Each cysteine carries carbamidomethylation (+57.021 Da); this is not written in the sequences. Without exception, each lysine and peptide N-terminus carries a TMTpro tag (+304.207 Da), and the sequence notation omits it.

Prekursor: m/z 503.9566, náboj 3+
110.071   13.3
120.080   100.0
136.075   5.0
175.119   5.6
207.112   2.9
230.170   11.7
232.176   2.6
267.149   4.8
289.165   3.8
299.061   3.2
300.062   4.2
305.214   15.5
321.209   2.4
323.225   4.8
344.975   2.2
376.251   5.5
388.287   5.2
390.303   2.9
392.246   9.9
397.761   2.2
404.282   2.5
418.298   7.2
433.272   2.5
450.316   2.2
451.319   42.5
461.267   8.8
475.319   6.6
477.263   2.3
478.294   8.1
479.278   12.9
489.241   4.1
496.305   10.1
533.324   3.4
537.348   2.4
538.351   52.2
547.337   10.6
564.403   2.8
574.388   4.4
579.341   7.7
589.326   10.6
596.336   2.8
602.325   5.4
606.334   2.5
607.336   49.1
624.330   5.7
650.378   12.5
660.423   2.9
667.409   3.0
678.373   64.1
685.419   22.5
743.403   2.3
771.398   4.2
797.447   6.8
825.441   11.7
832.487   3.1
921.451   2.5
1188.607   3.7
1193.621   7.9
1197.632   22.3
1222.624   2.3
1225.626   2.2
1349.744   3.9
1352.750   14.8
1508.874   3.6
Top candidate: SSQAFFSK (confidence 99%)
Modifications: only the fixed ones | Share of listed intensity explained: 64% | Protein match: U3 small nucleolar ribonucleoprotein protein MPP10 (Mphosph10, Q810V0) | Residues: 642-649 | Measured neutral mass: 1508.848 Da | Stretches of unproven order: none
Fragment annotation:
imm. F: 120.080
tag ion: 305.214
b1: 392.246
y1: 451.319
b2-H2O: 461.267
b2: 479.278
y2: 538.351
a3: 579.341
b3-H2O: 589.326
b3: 607.336
a4: 650.378
y3-H2O: 667.409
b4: 678.373
y3: 685.419
a5: 797.447
b5: 825.441
y4: 832.487

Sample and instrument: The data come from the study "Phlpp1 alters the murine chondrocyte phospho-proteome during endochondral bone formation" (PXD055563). Organism: Mus musculus. Sample conditions: material: chondrocytes; extract: total protein (unenriched); fraction: 03. Enzyme used for proteolysis: trypsin. Acquisition instrument: Orbitrap Fusion Lumos.